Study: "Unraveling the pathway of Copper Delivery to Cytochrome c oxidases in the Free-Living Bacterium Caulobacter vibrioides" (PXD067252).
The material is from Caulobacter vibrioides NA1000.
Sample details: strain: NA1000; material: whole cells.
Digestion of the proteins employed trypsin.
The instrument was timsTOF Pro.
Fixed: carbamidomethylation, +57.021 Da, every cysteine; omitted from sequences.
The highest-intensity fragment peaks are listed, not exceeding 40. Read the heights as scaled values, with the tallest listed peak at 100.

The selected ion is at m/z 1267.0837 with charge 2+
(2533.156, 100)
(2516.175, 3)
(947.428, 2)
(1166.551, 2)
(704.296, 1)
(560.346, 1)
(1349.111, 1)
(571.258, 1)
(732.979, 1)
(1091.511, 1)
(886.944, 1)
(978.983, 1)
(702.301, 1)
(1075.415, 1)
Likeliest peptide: DSPMFQGLAGVGGVETVWMSHGDR
ID confidence: low
Other possibilities: none
Fragment assignments: 571.258 -> y5+ | 702.301 -> y6+ | 947.428 -> b9+ | 2533.156 -> precursor+